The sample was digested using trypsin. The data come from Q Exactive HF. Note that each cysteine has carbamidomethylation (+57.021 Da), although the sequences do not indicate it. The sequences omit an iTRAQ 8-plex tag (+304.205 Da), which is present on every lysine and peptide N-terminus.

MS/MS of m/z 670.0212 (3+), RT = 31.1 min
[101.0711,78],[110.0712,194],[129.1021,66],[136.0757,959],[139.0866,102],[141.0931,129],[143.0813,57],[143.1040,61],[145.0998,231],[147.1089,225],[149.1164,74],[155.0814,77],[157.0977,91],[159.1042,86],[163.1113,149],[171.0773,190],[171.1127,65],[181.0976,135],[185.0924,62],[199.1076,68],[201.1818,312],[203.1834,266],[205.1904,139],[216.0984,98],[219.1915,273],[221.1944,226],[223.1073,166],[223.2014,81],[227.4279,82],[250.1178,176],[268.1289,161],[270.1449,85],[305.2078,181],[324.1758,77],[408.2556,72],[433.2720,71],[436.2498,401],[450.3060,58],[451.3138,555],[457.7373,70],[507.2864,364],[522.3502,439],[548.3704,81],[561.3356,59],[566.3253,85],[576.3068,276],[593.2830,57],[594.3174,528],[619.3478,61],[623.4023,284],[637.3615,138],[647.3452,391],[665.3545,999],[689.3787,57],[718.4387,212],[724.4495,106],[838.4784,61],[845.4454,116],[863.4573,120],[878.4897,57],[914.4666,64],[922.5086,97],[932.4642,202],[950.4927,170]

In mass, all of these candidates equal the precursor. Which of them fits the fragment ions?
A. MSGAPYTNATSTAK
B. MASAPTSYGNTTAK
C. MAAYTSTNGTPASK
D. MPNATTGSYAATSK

MASAPTSYGNTTAK, listed as B. The counts of b and y ions that match are 4 for A, 11 for B, 3 for C and 3 for D.

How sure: 99%
What each peak is:
  665.35 b4
  136.08 imm. Y
  451.31 y1
  594.32 b3
  522.35 y2
  436.25 b1
  647.35 b4-H2O
  507.29 b2
  623.40 y3
  576.31 b3-H2O
  932.46 b7-H2O
  305.21 intact tag
  950.49 b7
  637.36 a4
  181.10 int. PT-H2O
  863.46 b6
  845.45 b6-H2O
  724.45 y4
  216.10 int. NT
  270.14 int. APT
  566.33 a3
  408.26 a1
  199.11 int. PT
  171.11 int. PT-CO
  838.48 y5
  878.49 y6-NH3